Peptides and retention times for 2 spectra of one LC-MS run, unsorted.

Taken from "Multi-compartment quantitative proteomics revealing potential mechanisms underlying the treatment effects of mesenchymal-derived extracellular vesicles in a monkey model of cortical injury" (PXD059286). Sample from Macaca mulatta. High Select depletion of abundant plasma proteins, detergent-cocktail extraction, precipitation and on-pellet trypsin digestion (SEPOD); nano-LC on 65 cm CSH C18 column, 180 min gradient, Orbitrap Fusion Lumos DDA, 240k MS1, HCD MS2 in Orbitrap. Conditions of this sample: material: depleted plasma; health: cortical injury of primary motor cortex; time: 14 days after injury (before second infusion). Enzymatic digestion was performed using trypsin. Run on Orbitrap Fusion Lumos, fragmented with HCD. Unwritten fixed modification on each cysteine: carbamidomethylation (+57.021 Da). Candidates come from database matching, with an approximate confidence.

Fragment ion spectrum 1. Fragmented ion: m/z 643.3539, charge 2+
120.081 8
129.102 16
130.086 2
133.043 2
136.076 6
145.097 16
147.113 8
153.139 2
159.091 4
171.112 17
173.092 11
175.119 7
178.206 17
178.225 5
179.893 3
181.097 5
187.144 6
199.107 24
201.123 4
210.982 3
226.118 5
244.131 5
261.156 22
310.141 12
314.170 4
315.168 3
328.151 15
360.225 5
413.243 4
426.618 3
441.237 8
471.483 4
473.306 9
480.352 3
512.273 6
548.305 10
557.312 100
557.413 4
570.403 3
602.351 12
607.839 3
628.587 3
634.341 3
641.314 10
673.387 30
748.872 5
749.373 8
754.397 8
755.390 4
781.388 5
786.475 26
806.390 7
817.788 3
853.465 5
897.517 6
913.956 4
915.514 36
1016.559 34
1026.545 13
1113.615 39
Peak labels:
147.113,y1
261.156,y2
360.225,y3
473.306,y4
602.351,y5
673.387,y6
786.475,y7
915.514,y8
1016.559,y9
1113.615,y10
557.312,y10(2+)
607.839,y11(2+)
173.092,b2
129.102,y1-H2O
130.086,y1-NH3
244.131,y2-NH3
548.305,y10-H2O(2+)
145.097,a2
171.112,int TP-CO
181.097,int TP-H2O
199.107,int TP
310.141,int PTE-H2O
314.170,int ELA
328.151,int PTE
413.243,int AELV
441.237,int PTEL
512.273,int PTELA
641.314,int PTELAE
Ranked matches:
1) ATPTELAELVNK [0.99]
RT: 79.9 min

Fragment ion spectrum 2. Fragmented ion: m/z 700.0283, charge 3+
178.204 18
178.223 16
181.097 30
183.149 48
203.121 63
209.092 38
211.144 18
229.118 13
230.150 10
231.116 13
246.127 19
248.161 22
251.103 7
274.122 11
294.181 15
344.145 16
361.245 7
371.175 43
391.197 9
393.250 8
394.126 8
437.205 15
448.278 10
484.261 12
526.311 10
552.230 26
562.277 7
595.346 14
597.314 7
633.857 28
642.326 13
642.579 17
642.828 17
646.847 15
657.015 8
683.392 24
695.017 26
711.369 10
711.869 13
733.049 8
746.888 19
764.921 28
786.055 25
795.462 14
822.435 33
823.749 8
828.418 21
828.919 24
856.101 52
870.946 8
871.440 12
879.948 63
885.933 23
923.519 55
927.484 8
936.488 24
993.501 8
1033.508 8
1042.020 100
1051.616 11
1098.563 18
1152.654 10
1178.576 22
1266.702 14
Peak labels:
248.161,y2
361.245,y3
448.278,y4
595.346,y5
795.462,y7
923.519,y9
1051.616,y10
526.311,y10(2+)
1152.654,y11
1266.702,y12
633.857,y12(2+)
683.392,y13(2+)
764.921,y14(2+)
822.435,y15(2+)
879.948,y16(2+)
936.488,y17(2+)
657.015,y18(3+)
230.150,y2-H2O
870.946,y16-H2O(2+)
871.440,y16-NH3(2+)
927.484,y17-H2O(2+)
209.092,b2-H2O
437.205,b4-H2O
552.230,b5-H2O
344.145,int LDD
394.126,int DDY
Ranked matches:
1) EPLDDYVNTKGASLFSITK [0.99]
RT: 105.3 min